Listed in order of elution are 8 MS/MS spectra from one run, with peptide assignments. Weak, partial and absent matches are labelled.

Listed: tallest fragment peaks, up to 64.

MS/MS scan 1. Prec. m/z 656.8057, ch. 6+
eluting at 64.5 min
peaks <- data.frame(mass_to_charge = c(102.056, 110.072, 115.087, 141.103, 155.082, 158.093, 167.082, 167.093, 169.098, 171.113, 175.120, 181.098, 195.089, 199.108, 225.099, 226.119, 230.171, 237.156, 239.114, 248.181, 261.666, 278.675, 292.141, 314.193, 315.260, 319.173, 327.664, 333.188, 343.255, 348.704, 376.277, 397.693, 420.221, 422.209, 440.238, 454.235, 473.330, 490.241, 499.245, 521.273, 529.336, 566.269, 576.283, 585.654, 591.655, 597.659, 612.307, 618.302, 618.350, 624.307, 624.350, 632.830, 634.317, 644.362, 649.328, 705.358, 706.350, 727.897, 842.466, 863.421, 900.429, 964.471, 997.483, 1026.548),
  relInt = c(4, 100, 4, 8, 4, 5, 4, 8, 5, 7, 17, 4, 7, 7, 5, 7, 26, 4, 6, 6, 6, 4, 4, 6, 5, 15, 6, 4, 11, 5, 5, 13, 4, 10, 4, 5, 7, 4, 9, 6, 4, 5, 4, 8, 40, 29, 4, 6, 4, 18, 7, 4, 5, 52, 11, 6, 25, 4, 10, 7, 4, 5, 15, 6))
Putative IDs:
#1 [+229.1629]-IWDPTPSHTPAGAAT[+79.9663]PGRGDTPGHAT[+79.9663]PGHGGATSSAR [30%]
#2 [+229.1629]-IWDPTPSHT[+79.9663]PAGAATPGRGDTPGHAT[+79.9663]PGHGGATSSAR [25%]
#3 [+229.1629]-IWDPTPSHTPAGAATPGRGDT[+79.9663]PGHAT[+79.9663]PGHGGATSSAR [20%]
These differ only in where the modification sits.
Measured neutral mass: 3934.791 Da
Peak identities (top candidate): 175.120 = y1, 333.188 = y3, 420.221 = y4, 521.273 = y5, 649.328 = y7, 706.350 = y8, 422.209 = y9^2, 900.429 = y10, 997.483 = y11, 499.245 = y11^2, 343.255 = b1, 529.336 = b2, 644.362 = b3, 842.466 = b5, 1026.548 = b7, 632.830 = b9^2, 158.093 = y1-NH3, 490.241 = y11-H2O^2, 576.283 = y13-H3PO4^2, 315.260 = a1, 141.103 = internal-PA-CO, 155.082 = internal-PG, 167.093 = internal-GH-CO, 169.098 = internal-PA, 171.113 = internal-PT-CO, 181.098 = internal-PT-H2O, 195.089 = internal-GH, 199.108 = internal-PT, 225.099 = internal-SH, 226.119 = internal-PAG, 239.114 = internal-HT, 292.141 = internal-PGH, 110.072 = Imm-H, 230.171 = cleaved tag

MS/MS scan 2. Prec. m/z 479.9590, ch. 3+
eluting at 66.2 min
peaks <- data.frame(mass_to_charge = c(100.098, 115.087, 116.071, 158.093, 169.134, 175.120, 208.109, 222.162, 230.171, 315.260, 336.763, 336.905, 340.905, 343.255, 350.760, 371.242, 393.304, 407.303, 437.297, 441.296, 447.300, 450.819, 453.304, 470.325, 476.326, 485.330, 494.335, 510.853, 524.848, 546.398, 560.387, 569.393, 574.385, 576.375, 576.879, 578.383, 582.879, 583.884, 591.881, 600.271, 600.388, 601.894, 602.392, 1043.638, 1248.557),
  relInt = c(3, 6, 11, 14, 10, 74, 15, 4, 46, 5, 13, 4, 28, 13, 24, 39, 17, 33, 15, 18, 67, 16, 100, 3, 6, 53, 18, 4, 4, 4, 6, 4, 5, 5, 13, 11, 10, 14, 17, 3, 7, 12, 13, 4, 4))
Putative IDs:
#1 [+229.1629]-LK[+229.1629]ISS[+79.9663]PVR [98%]
Mods: a TMT 6/10/11-plex tag on the N-terminus, a TMT 6/10/11-plex tag on K2 and phosphorylation on S5; Chemical formula: C56[13C]8H115N14[15N]2O18P; Monoisotopic mass: 1436.8522 Da; Mass error: +2.1 ppm; Measured neutral mass: 1436.855 Da
Peak identities: 175.120 = y1, 371.242 = y3, 343.255 = b1, 350.760 = b2^2, 407.303 = b3^2, 450.819 = b4^2, 158.093 = y1-NH3, 485.330 = b5-H3PO4^2, 315.260 = a1, 447.300 = prec-H3PO4^3, 230.171 = cleaved tag

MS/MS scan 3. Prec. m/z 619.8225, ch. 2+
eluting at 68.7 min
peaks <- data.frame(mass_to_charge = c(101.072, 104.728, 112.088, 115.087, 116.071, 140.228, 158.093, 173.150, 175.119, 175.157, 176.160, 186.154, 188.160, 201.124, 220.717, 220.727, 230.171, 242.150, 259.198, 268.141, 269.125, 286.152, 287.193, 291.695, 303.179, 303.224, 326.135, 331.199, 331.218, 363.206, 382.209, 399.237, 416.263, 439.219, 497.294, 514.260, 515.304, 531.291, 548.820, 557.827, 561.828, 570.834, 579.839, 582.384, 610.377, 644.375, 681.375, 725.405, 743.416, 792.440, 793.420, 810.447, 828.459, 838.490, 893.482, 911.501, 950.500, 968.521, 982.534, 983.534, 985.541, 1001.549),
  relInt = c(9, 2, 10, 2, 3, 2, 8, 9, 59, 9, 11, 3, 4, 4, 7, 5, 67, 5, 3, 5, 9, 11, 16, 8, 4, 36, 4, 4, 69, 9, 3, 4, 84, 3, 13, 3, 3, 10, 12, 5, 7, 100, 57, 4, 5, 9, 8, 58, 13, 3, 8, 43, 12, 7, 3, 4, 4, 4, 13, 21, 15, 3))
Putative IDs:
#1 [+229.1629]-TPS[+79.9663]IDLQR [98%]
Mods: a TMT 6/10/11-plex tag on the N-terminus and phosphorylation on S3; Chemical formula: C47[13C]4H89N13[15N]O19P; Monoisotopic mass: 1237.6271 Da; Mass error: +2.7 ppm; Measured neutral mass: 1237.630 Da
Peak identities: 175.119 = y1, 303.179 = y2, 416.263 = y3, 531.291 = y4, 644.375 = y5, 331.218 = b1, 158.093 = y1-NH3, 286.152 = y2-NH3, 399.237 = y3-NH3, 514.260 = y4-NH3, 810.447 = y7-H3PO4, 497.294 = b3-H3PO4, 610.377 = b4-H3PO4, 725.405 = b5-H3PO4, 838.490 = b6-H3PO4, 303.224 = a1, 570.834 = prec-H3PO4^2, 242.150 = internal-LQ, 101.072 = Imm-Q, 112.088 = Imm-R-NH3, 230.171 = cleaved tag

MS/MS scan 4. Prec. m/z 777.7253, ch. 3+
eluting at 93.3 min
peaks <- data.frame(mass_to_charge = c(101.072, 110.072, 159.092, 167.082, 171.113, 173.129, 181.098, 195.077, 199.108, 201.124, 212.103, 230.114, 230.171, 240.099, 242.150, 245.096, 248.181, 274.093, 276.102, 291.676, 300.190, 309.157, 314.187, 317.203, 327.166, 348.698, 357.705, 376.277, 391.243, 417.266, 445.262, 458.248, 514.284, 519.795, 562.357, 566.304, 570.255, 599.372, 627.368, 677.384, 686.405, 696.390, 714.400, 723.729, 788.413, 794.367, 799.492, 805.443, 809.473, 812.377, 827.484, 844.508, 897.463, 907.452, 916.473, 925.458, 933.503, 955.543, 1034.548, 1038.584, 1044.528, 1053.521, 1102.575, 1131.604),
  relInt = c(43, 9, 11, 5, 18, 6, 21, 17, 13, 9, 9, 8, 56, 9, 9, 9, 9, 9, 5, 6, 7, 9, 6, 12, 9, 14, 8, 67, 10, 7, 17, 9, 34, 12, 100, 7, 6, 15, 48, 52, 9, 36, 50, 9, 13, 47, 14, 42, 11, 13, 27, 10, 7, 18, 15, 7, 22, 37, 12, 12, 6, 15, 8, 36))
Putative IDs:
#1 [+229.1629]-SQS[+79.9663]LSLQM[+15.9949]PTQQDWK[+229.1629] [99%]
Mods: a TMT 6/10/11-plex tag on the N-terminus, phosphorylation on S3, oxidation on M8 and a TMT 6/10/11-plex tag on K15; Chemical formula: C92[13C]8H162N23[15N]2O34PS; Monoisotopic mass: 2330.1383 Da; Mass error: +6.7 ppm; Measured neutral mass: 2330.154 Da
Peak identities: 376.277 = y1, 562.357 = y2, 677.384 = y3, 805.443 = y4, 933.503 = y5, 1034.548 = y6, 1131.604 = y7, 566.304 = y7^2, 317.203 = b1, 445.262 = b2, 812.377 = b5, 925.458 = b6, 1053.521 = b7, 788.413 = y4-NH3, 916.473 = y5-NH3, 458.248 = y5-H2O^2, 514.284 = b3-H3PO4, 627.368 = b4-H3PO4, 714.400 = b5-H3PO4, 794.367 = b5-H2O, 827.484 = b6-H3PO4, 907.452 = b6-H2O, 955.543 = b7-H3PO4, 1102.575 = b8-H3PO4, 417.266 = a2, 897.463 = a6, 171.113 = internal-PT-CO, 173.129 = internal-LS-CO, 181.098 = internal-PT-H2O, 199.108 = internal-PT, 201.124 = internal-LS, 212.103 = internal-TQ-H2O, 230.114 = internal-TQ, 242.150 = internal-LQ, 245.096 = internal-M[+15.9949]P, 276.102 = internal-QM[+15.9949], 309.157 = internal-PTQ-H2O, 327.166 = internal-PTQ, 570.255 = internal-PTQQD, 101.072 = Imm-Q, 159.092 = Imm-W, 230.171 = cleaved tag

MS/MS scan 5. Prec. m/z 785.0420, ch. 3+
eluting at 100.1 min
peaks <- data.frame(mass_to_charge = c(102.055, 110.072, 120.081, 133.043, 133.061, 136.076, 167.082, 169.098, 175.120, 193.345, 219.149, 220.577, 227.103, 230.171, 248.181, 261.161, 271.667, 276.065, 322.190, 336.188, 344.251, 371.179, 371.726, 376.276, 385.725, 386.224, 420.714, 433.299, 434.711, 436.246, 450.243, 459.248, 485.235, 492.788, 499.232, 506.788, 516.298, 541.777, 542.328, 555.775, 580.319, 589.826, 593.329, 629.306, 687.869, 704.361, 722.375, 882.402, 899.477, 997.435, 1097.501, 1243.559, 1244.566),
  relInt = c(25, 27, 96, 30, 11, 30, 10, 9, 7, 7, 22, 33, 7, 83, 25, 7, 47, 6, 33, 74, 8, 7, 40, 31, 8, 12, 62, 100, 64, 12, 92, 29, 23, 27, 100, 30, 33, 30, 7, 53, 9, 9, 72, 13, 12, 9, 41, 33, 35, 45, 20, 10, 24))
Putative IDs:
#1 [+229.1629]-RSS[+79.9663]EVEIFVDC[+57.0215]EC[+57.0215]GK[+229.1629] [80%]
#2 [+229.1629]-RS[+79.9663]SEVEIFVDC[+57.0215]EC[+57.0215]GK[+229.1629] [20%]
These differ only in where the modification sits.
Measured neutral mass: 2352.104 Da
Peak identities (top candidate): 376.276 = y1, 433.299 = y2, 593.329 = y3, 722.375 = y4, 882.402 = y5, 997.435 = y6, 1243.559 = y8, 434.711 = b5^2, 499.232 = b6^2, 555.775 = b7^2, 629.306 = b8^2, 704.361 = y4-H2O, 542.328 = b3-H3PO4, 271.667 = b3-H3PO4^2, 336.188 = b4-H3PO4^2, 385.725 = b5-H3PO4^2, 899.477 = b6-H3PO4, 450.243 = b6-H3PO4^2, 506.788 = b7-H3PO4^2, 580.319 = b8-H3PO4^2, 261.161 = internal-IF, 276.065 = internal-DC[+57.0215], 102.055 = Imm-E, 120.081 = Imm-F, 133.043 = Imm-C(cam), 230.171 = cleaved tag

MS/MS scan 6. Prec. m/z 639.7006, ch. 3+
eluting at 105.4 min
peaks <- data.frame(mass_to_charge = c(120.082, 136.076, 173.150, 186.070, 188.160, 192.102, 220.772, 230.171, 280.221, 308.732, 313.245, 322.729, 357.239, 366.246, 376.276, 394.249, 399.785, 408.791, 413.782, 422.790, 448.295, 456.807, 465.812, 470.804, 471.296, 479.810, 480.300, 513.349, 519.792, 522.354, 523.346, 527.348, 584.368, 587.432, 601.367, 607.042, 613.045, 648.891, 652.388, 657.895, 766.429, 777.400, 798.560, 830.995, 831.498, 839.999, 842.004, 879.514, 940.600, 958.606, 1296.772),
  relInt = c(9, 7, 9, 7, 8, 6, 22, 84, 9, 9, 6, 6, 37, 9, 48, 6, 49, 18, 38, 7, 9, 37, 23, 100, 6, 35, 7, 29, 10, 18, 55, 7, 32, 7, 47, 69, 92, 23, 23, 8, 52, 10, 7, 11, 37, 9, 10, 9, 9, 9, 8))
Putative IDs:
#1 [+229.1629]-K[+229.1629]GS[+79.9663]LNINEFK[+229.1629] [99%]
Mods: a TMT 6/10/11-plex tag on the N-terminus, a TMT 6/10/11-plex tag on K1, phosphorylation on S3 and a TMT 6/10/11-plex tag on K10; Chemical formula: C75[13C]12H145N17[15N]3O25P; Monoisotopic mass: 1916.0741 Da; Mass error: +3.1 ppm; Measured neutral mass: 1916.080 Da
Peak identities: 376.276 = y1, 523.346 = y2, 652.388 = y3, 766.429 = y4, 879.514 = y5, 587.432 = b1, 322.729 = b2^2, 519.792 = b5^2, 357.239 = b3-H3PO4^2, 413.782 = b4-H3PO4^2, 940.600 = b5-H3PO4, 470.804 = b5-H3PO4^2, 527.348 = b6-H3PO4^2, 584.368 = b7-H3PO4^2, 1296.772 = b8-H3PO4, 648.891 = b8-H3PO4^2, 607.042 = prec-H3PO4^3, 120.082 = Imm-F, 230.171 = cleaved tag

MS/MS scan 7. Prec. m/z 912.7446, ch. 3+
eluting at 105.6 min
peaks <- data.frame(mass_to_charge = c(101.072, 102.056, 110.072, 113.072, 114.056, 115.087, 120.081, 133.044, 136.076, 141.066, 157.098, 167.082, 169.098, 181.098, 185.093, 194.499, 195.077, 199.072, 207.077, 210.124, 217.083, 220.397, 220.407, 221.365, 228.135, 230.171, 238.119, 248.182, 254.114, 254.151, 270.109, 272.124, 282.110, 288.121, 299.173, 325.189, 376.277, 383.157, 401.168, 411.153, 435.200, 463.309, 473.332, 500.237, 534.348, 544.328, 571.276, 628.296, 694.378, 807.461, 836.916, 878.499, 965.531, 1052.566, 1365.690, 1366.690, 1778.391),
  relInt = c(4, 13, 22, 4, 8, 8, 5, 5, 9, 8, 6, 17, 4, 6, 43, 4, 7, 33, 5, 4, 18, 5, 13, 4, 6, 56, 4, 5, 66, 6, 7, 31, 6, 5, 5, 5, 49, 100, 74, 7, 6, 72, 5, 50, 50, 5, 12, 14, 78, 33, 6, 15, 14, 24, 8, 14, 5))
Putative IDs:
#1 [+42.0106]-AASEVAGLGAGT[+79.9663]PS[+79.9663]PSESSALC[+57.0215]ASK[+229.1629] [90%]
Mods: acetylation on the N-terminus, phosphorylation on T12, phosphorylation on S14, carbamidomethylation on C22 and a TMT 6/10/11-plex tag on K25; Chemical formula: C104[13C]4H181N28[15N]O47P2S; Monoisotopic mass: 2735.1965 Da; Mass error: +5.6 ppm; Measured neutral mass: 2735.212 Da
Peak identities: 376.277 = y1, 463.309 = y2, 534.348 = y3, 694.378 = y4, 807.461 = y5, 878.499 = y6, 965.531 = y7, 1052.566 = y8, 1365.690 = y11, 114.056 = b1, 185.093 = b2, 272.124 = b3, 401.168 = b4, 500.237 = b5, 571.276 = b6, 628.296 = b7, 167.082 = b2-H2O, 254.114 = b3-H2O, 383.157 = b4-H2O, 157.098 = a2, 199.072 = internal-SE-H2O, 217.083 = internal-SE, 228.135 = internal-VAG, 270.109 = internal-ASE-H2O, 288.121 = internal-ASE, 299.173 = internal-AGLG, 102.056 = Imm-E, 133.044 = Imm-C(cam), 230.171 = cleaved tag

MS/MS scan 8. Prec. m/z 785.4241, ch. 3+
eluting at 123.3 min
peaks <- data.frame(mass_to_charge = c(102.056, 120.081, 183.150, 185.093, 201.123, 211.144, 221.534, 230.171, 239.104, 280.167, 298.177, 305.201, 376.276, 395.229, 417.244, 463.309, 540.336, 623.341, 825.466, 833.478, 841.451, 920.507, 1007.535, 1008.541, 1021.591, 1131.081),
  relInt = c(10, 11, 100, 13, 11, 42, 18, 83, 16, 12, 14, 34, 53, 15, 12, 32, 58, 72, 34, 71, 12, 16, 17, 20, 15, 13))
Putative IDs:
#1 [+229.1629]-GLAS[+79.9663]PTSITPISSPLC[+57.0215]SK[+229.1629] [85%]
Mods: a TMT 6/10/11-plex tag on the N-terminus, phosphorylation on S4, carbamidomethylation on C16 and a TMT 6/10/11-plex tag on K18; Chemical formula: C94[13C]8H175N22[15N]2O34PS; Monoisotopic mass: 2353.2370 Da; Mass error: +5.7 ppm; Measured neutral mass: 2353.250 Da
Peak identities: 376.276 = y1, 463.309 = y2, 623.341 = y3, 833.478 = y5, 417.244 = y5^2, 920.507 = y6, 1007.535 = y7, 540.336 = b4-H3PO4, 825.466 = b7-H3PO4, 183.150 = internal-PI-CO, 185.093 = internal-SP, 201.123 = internal-SI, 211.144 = internal-PI, 280.167 = internal-PIS-H2O, 298.177 = internal-PIS, 230.171 = cleaved tag, 1008.541 = y7 iso1

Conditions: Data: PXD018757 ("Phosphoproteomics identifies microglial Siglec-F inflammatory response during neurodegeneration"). The sample was obtained from Mus musculus. Recorded for this sample: method: TMT labelled, phosphopeptide enrichment, LC-MS/MS. The proteins were cleaved with trypsin. Fragmentation mode: HCD.